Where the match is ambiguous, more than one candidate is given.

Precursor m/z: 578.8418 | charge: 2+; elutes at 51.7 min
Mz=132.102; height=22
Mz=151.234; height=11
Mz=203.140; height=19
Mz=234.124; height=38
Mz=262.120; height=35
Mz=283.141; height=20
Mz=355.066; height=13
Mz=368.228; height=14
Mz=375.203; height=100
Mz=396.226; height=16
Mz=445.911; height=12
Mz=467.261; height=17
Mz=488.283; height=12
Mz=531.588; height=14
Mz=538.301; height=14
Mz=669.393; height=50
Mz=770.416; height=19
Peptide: NFLIPQGLAAL 99%
Error: +3.3 ppm
Share of listed intensity explained: 85%
Backbone bonds with an ion: 6 of 10
Source protein: Large ribosomal subunit protein bL9 (rplI, F0RHN5)
Location: 28-38
Taxon: Cellulophaga lytica
Residues whose order the peaks leave open: N1-F2, P5-G7, L8-A9
Annotated peaks:
Mz=132.102; height=22; assignment=y_1
Mz=151.234; height=11; assignment=unassigned
Mz=203.140; height=19; assignment=y_2
Mz=234.124; height=38; assignment=a_2
Mz=262.120; height=35; assignment=b_2
Mz=283.141; height=20; assignment=PQG internal
Mz=355.066; height=13; assignment=unassigned
Mz=368.228; height=14; assignment=unassigned
Mz=375.203; height=100; assignment=b_3
Mz=396.226; height=16; assignment=IPQG internal
Mz=445.911; height=12; assignment=unassigned
Mz=467.261; height=17; assignment=PQGLA internal
Mz=488.283; height=12; assignment=b_4
Mz=531.588; height=14; assignment=unassigned
Mz=538.301; height=14; assignment=PQGLAA internal
Mz=669.393; height=50; assignment=y_7
Mz=770.416; height=19; assignment=b_7

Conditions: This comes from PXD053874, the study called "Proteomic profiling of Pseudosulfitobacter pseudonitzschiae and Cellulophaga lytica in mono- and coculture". Organisms in this study: Cellulophaga lytica and Pseudosulfitobacter pseudonitzschiae. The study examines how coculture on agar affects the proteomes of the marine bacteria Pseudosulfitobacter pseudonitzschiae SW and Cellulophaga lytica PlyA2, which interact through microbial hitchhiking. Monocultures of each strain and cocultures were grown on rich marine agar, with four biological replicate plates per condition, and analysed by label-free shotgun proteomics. Sample details: material: cells from agar colonies; medium: RMAR agar (1.2% agar). Proteins were subjected to digestion with trypsin. The measurements used Orbitrap Exploris 480 as the mass spectrometer and HCD for fragmentation.